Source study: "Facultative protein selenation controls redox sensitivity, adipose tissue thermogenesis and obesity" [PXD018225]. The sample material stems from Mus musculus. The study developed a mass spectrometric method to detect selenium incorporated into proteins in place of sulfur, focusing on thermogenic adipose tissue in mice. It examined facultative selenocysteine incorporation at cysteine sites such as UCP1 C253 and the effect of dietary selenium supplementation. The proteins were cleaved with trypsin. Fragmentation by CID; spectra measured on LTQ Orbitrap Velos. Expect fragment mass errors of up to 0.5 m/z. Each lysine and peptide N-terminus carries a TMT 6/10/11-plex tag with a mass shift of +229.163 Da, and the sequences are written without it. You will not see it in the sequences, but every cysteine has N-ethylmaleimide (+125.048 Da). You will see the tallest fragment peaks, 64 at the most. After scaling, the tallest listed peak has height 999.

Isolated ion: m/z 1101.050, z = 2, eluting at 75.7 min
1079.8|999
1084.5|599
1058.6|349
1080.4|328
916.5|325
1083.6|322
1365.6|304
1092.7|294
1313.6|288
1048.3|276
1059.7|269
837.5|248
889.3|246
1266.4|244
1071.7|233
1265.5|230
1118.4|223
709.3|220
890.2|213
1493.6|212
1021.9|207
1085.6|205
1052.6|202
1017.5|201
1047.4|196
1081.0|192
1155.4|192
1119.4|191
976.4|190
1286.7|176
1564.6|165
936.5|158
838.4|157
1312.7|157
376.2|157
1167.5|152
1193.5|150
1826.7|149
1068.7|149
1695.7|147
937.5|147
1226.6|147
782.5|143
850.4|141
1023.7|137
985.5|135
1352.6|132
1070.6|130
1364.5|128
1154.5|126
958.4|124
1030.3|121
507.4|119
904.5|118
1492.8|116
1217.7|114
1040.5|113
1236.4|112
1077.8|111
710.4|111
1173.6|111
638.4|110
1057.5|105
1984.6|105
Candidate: SCTNESAAFVQAMMK - almost certain, 99%
Modifications: only the fixed ones
Chemical formula: C88[13C]8H155N21[15N]2O29S3
Calculated mass: 2200.0732 Da
Bonds covered: 10 of 14
Source protein: Carnitine O-palmitoyltransferase 1, muscle isoform (Cpt1b, Q924X2)
Protein positions: 607-621
Taxon: Mus musculus
Fragment matches: 376.2 [y1], 507.4 [y2], 638.4 [y3], 709.3 [y4], 837.5 [y5], 936.5 [y6], 1083.6 [y7], 1154.5 [y8], 1312.7 [y10], 889.3 [b5], 976.4 [b6], 1047.4 [b7], 1118.4 [b8], 1265.5 [b9], 1364.5 [b10], 1492.8 [b11], 958.4 [b6-18], 1030.3 [b7-17], 710.4 [y4 M+1], 838.4 [y5 M+1], 1119.4 [b8 M+1]